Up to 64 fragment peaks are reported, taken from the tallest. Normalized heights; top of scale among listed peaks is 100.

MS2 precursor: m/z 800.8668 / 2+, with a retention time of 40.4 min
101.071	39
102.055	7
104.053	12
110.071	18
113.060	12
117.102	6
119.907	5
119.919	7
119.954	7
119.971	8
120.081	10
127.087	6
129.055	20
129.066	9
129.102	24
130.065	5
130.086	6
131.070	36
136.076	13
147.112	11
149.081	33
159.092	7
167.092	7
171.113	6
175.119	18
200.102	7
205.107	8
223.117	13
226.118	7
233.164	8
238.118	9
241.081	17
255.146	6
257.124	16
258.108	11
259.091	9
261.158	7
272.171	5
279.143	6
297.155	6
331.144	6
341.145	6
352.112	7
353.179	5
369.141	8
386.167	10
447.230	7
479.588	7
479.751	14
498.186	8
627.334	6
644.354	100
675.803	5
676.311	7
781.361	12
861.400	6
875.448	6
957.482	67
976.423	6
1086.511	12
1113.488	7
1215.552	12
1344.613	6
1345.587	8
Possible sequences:
  GAQEEEPTDPQLMR (very high, 99%)
Formula: C65H105N19O26S | Calculated mass: 1599.7199 Da | Matched intensity: 39% | Backbone bonds with an ion: 6 of 13 | Protein match: Pre-B-cell leukemia transcription factor 1 (PBX1, P40424) | Taxon: Homo sapiens
Peaks accounted for: a2+ = 101.071 | Imm-E = 102.055 | Imm-M = 104.053 | b2+ = 129.066 | y1+ = 175.119 | b3+ = 257.124 | internal DPQ = 341.145 | b4-NH3+ = 369.141 | b4+ = 386.167 | b5-NH3+ = 498.186 | y5-NH3+ = 627.334 | y5+ = 644.354 | y8+ = 957.482 | y11+ = 1344.613

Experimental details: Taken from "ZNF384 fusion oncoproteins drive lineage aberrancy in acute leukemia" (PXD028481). In terms of species, the sample is from Homo sapiens. Proteins were cut into peptides with trypsin. Instrument = Q Exactive; fragmentation = HCD.